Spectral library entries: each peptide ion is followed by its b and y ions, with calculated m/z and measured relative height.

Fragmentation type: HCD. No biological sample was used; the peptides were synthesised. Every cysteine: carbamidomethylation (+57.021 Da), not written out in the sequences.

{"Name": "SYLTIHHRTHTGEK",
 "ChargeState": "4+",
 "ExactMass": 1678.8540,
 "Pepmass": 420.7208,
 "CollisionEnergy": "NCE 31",
 "peaks": [[147.113, 20, "y1"], [217.616, 1, "y4++"], [251.103, 26, "b2"], [276.155, 2, "y2"], [286.145, 1, "y5++"], [322.502, 2, "y8+++"], [333.177, 9, "y3"], [364.187, 1, "b3"], [368.188, 28, "y9+++"], [405.883, 19, "y10+++"], [414.720, 9, "y7++"], [416.220, 4, "b10+++"], [434.225, 18, "y4"], [439.565, 46, "y11+++"], [465.234, 4, "b4"], [477.260, 97, "y12+++"], [483.249, 64, "y8++"], [531.615, 5, "y13+++"], [551.779, 100, "y9++"], [571.283, 4, "y5"], [578.318, 3, "b5"], [608.321, 60, "y10++"], [658.845, 88, "y11++"], [672.331, 5, "y6"], [715.377, 11, "b6"], [715.387, 11, "y12++"], [828.432, 6, "y7"], [965.491, 13, "y8"], [1102.550, 2, "y9"]]}

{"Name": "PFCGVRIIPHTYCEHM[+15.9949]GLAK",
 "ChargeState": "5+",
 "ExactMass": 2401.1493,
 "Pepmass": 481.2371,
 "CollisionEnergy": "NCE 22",
 "peaks": [[147.113, 25, "y1"], [245.128, 11, "b2"], [268.149, 7, "y5++"], [336.679, 7, "y6++"], [388.255, 23, "y4"], [393.215, 61, "b10+++"], [409.183, 19, "y10+++"], [426.897, 24, "b11+++"], [472.263, 100, "b8++"], [520.789, 29, "b9++"], [535.291, 21, "y5"], [562.747, 33, "y9++"], [589.319, 20, "b10++"], [613.271, 86, "y10++"], [623.296, 29, "b15+++"], [672.350, 15, "y6"]]}

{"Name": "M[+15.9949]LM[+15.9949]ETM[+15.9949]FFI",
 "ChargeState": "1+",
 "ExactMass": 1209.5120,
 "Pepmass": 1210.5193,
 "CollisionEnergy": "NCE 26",
 "peaks": [[261.127, 14, "b2"], [408.162, 41, "b3"], [537.205, 37, "b4"], [573.274, 9, "y4"], [638.252, 53, "b5"], [674.322, 17, "y5"], [785.288, 62, "b6"], [932.356, 100, "b7"], [950.400, 16, "y7"], [1079.425, 81, "b8"]]}

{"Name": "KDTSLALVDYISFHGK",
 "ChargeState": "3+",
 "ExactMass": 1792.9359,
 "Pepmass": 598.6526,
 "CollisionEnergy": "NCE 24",
 "peaks": [[147.113, 8, "y1"], [204.134, 14, "y2"], [244.129, 5, "b2"], [288.150, 2, "y5++"], [308.669, 4, "b6++"], [341.193, 13, "y3"], [344.692, 14, "y6++"], [365.211, 15, "b7++"], [414.745, 16, "b8++"], [426.224, 31, "y7++"], [432.209, 1, "b4"], [472.258, 16, "b9++"], [483.738, 35, "y8++"], [488.262, 19, "y4"], [533.272, 35, "y9++"], [545.293, 13, "b5"], [553.790, 17, "b10++"], [575.294, 100, "y5"], [589.814, 24, "y10++"], [610.332, 3, "b11++"], [616.330, 66, "b6"], [625.332, 6, "y11++"], [653.848, 4, "b12++"], [681.874, 13, "y12++"], [688.378, 56, "y6"], [725.390, 9, "y13++"], [727.382, 1, "b13++"], [729.414, 98, "b7"], [775.914, 16, "y14++"], [795.912, 12, "b14++"], [824.422, 6, "b15++"], [828.483, 18, "b8"], [833.428, 41, "y15++"], [851.441, 30, "y7"], [943.509, 46, "b9"], [966.468, 74, "y8"], [1065.536, 20, "y9"], [1106.573, 24, "b10"], [1178.620, 4, "y10"]]}

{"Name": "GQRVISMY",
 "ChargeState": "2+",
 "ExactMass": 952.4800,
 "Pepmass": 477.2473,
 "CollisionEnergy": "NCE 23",
 "peaks": [[182.081, 71, "y1"], [186.087, 1, "b2"], [277.674, 1, "b5++"], [313.122, 19, "y2"], [321.190, 2, "b6++"], [342.188, 3, "b3"], [386.710, 10, "b7++"], [400.154, 11, "y3"], [441.257, 5, "b4"], [513.238, 2, "y4"], [554.341, 39, "b5"], [612.306, 1, "y5"], [641.373, 34, "b6"], [768.407, 4, "y6"], [772.413, 100, "b7"]]}

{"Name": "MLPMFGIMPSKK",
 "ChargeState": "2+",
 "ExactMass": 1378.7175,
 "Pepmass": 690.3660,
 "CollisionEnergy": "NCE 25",
 "peaks": [[147.113, 1, "y1"], [245.132, 6, "b2"], [275.208, 1, "y2"], [342.185, 1, "b3"], [362.240, 1, "y3"], [454.257, 1, "y8++"], [459.293, 4, "y4"], [473.225, 1, "b4"], [519.777, 1, "y9++"], [568.304, 100, "y10++"], [590.333, 3, "y5"], [620.294, 1, "b5"], [624.846, 3, "y11++"], [677.315, 2, "b6"], [703.417, 1, "y6"], [760.439, 6, "y7"], [790.399, 1, "b7"], [907.507, 8, "y8"], [921.440, 1, "b8"], [1018.492, 1, "b9"], [1038.547, 2, "y9"], [1105.524, 1, "b10"], [1135.600, 15, "y10"], [1233.619, 1, "b11"], [1248.684, 1, "y11"]]}